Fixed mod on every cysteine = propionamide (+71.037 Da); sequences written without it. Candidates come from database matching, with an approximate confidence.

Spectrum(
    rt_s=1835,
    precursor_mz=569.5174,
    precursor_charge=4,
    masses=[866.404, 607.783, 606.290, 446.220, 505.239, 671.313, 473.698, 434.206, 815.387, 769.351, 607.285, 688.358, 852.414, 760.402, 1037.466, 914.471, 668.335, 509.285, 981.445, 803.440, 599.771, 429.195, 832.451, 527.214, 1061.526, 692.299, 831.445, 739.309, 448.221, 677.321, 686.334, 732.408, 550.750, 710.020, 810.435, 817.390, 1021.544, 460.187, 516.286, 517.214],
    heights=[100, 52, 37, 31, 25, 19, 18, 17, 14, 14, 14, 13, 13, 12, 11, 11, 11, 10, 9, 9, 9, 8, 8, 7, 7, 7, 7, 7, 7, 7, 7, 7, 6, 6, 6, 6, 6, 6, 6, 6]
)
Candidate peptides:
  FVLRDEATEPGDQENKPCR (0.90)
Mods: only the fixed ones | Elemental formula: C95H151N29O34S | Calculated monoisotopic mass: 2274.0699 Da | Matched intensity: 32% | Cleavages seen: 7 of 18 | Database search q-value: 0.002 | Taxon: Homo sapiens | Order not fixed by the main ion series: V2-E6, T8-E9, P10-Q13, N15-K16, P17-R19
Annotation:
607.78,y10++
446.22,y3
688.36,y5
760.40,b6
914.47,b8-H2O
803.44,a7
429.20,y3-NH3
527.21,internal PGDQE
1061.53,b9
831.45,b7
732.41,a6
550.75,y9-NH3++
710.02,y18+++
817.39,y6

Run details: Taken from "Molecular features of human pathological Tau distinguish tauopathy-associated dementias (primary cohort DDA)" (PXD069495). Species: Homo sapiens. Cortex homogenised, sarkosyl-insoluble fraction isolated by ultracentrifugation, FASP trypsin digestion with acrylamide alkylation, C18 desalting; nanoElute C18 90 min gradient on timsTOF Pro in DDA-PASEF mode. Experimental condition: material: cerebral cortex; clinical group: chronic traumatic encephalopathy; extract: sarkosyl-insoluble fraction. The protease here was trypsin. MS/MS acquired on timsTOF Pro.